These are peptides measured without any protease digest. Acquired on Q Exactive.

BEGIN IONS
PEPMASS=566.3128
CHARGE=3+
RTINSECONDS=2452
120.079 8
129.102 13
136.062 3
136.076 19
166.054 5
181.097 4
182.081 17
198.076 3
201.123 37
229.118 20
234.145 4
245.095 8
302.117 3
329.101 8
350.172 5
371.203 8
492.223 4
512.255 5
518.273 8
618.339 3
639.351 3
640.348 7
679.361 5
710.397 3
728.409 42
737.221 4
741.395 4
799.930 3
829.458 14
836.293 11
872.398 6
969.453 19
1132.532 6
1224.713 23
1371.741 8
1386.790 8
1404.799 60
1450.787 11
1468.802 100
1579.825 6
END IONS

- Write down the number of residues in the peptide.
  The peptide has 15 residues.

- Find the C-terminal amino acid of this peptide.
  K = lysine.

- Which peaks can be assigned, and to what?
  y2 +SK = 234.145 | y3 +H = 371.203 | y4 +F = 518.273 | y6 +PL = 728.409 | y7 +T = 829.458 | y11 = 1224.713 | y12 +M[Oxidation] = 1371.741 | y13 +P = 1468.802 | b2 +VE = 229.118 | y1-H2O = 129.102 | y6-H2O = 710.397 | y13-CH4SO = 1404.799 | y13-H2O = 1450.787 | y14-H2O = 1579.825 | a2 = 201.123 | int. PM[Oxidation] = 245.095 | int. PM[Oxidation]G = 302.117 | int. PM[Oxidation]GPL = 512.255 | int. PM[Oxidation]GPLK = 640.348 | F immonium = 120.079

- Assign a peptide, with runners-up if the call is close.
  1) VEPM[Oxidation]GPLKTPLFHSK: 0.99